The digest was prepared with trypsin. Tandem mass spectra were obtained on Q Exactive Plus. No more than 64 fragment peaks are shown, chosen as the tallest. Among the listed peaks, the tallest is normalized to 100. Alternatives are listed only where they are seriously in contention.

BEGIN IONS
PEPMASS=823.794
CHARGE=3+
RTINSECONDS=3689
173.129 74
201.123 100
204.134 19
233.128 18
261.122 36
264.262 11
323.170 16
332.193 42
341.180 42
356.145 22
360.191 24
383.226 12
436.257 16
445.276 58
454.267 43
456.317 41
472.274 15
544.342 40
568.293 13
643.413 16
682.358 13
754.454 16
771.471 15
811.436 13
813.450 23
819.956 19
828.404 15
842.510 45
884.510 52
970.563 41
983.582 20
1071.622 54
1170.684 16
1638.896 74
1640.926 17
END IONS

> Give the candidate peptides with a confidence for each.
TVISAPYVPEELVTQAQVVLQGK
Chance of being right: 0.99

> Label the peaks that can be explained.
204.134 y2
332.193 y3
445.276 y4
544.342 y5
643.413 y6
771.471 y7
842.510 y8
970.563 y9
1071.622 y10
1170.684 y11
1638.896 y15
819.956 y15^2+
201.123 b2
472.274 b5
811.436 y15-NH3^2+
383.226 b4-H2O
454.267 b5-H2O
813.450 b8-H2O
173.129 a2
233.128 internal PY-CO
261.122 internal PY
356.145 internal PEE
360.191 internal PYV
568.293 internal PEELV